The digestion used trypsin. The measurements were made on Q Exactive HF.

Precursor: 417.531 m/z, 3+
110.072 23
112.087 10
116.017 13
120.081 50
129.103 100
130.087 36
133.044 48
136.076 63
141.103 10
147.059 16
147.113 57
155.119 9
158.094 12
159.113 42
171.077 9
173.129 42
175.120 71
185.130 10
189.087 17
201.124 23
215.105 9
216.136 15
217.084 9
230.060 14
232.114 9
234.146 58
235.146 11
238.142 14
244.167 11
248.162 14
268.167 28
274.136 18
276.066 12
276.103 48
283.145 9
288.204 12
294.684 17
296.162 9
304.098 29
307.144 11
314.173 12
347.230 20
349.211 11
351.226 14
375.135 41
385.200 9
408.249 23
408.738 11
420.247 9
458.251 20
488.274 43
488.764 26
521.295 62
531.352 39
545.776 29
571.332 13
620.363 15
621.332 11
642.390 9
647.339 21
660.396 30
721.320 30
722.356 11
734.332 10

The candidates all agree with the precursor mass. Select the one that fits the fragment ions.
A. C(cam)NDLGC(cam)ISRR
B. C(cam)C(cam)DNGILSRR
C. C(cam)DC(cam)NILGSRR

Which one? C, C(cam)DC(cam)NILGSRR. How many b and y ions match? 2 for A, 4 for B and 7 for C.

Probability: 0.99
Fragment assignments: 175.120 [y1]; 238.142 [y4++]; 294.684 [y5++]; 351.226 [y6++]; 408.249 [y7++]; 545.776 [y9++]; 276.066 [b2]; 158.094 [y1-NH3]; 458.251 [y4-NH3]; 571.332 [y5-NH3]; 133.044 [a1]; 112.087 [imm(R-NH3)]